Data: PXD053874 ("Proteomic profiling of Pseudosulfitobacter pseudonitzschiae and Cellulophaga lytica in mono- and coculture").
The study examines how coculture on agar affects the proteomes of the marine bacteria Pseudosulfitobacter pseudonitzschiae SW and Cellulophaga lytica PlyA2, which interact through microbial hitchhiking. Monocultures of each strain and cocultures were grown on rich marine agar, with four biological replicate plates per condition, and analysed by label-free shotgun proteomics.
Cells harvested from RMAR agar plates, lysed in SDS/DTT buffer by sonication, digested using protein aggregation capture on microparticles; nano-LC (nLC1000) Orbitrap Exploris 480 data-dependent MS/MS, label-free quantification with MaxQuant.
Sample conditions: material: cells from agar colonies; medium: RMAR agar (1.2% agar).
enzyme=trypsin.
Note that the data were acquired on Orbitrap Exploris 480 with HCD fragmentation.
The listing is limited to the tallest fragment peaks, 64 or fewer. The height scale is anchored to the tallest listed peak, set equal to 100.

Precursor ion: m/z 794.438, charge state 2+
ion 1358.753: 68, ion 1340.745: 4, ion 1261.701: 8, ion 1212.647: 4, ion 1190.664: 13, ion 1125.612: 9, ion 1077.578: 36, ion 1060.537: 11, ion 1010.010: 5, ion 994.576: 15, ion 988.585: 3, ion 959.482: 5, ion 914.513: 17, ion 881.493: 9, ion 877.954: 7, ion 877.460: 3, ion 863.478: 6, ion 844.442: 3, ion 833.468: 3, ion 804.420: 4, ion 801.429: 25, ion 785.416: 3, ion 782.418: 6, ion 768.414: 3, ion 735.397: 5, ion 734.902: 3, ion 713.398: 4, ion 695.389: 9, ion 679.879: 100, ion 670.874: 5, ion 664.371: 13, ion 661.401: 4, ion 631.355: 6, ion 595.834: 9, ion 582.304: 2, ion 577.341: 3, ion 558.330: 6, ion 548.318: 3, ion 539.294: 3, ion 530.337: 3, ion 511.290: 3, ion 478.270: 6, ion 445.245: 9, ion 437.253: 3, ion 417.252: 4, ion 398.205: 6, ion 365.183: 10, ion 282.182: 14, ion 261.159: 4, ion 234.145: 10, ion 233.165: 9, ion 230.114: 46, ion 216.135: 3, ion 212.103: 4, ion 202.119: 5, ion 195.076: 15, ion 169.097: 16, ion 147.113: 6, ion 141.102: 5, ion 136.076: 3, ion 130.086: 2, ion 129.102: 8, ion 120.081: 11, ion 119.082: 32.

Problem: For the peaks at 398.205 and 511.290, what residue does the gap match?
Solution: Peak-to-peak difference 113.085; matches leucine or isoleucine (L/I), residue mass 113.084.

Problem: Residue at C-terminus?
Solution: Residue: lysine (K).

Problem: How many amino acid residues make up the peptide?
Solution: 14 amino acid residues.

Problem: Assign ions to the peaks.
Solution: y12^2+ = 679.88, y12 = 1358.75, b2 = 230.11, y9 = 1077.58, y7 = 801.43, y8 = 914.51, int(PA) = 169.10, int(PAI) = 282.18, y6 = 664.37, y10 = 1190.66, y2 = 234.15, y3 = 365.18, int(PAIY) = 445.25, y10^2+ = 595.83, int(PAIYLH) = 695.39, y1-H2O = 129.10, y11 = 1261.70, y11^2+ = 631.36, b4 = 398.21, y4 = 478.27, int(PAIYL) = 558.33, y1 = 147.11, a2 = 202.12, y13-NH3^2+ = 735.40, y12-H2O^2+ = 670.87, int(PA-CO) = 141.10, b2-H2O = 212.10, y12-H2O = 1340.75, y13-H2O^2+ = 734.90, immonium Y = 136.08, y2-H2O = 216.14, y9^2+ = 539.29, y5 = 577.34, b5 = 511.29, int(LHSV) = 437.25, y1-NH3 = 130.09

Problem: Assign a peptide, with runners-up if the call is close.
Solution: TQPAIYLHSVIMSK, 99%

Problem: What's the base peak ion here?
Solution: Peak m/z 679.879 -> y12^2+: the last 12 residues (PAIYLHSVIMSK), charge 2+.

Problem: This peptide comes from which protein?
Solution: Malonyl CoA-acyl carrier protein transacylase (Celly_1904, F0RCN0, Cellulophaga lytica), residues 60 to 73.